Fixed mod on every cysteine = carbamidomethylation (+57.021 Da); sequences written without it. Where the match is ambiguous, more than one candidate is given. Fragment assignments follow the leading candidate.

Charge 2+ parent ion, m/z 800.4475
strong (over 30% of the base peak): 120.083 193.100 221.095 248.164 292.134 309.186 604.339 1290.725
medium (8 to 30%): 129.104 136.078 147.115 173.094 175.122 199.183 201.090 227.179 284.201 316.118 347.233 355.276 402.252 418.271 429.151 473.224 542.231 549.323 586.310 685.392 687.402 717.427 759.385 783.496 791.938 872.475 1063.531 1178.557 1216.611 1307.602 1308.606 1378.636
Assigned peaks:
175.12 y1
687.40 y5
685.39 y11++
473.22 b4
586.31 b5
791.94 p-NH3++
Proposed sequence: MVNQIIVDELNRR
Conf.: probable, 90%
Error: +15.1 ppm
Cleavages seen: 5 of 12
Protein: Aspartyl/glutamyl-tRNA(Asn/Gln) amidotransferase subunit B (gatB, A0A1D2LXJ6)
Protein positions: 464-476
Organism: Brochothrix thermosphacta

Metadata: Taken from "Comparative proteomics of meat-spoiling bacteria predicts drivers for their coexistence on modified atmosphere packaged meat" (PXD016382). Conditions of this sample: material: bacterial cells; medium: meat simulation medium; time: exponential growth phase. Proteins were cut into peptides with trypsin. The measurements used Q Exactive HF-X as the mass spectrometer and HCD for fragmentation.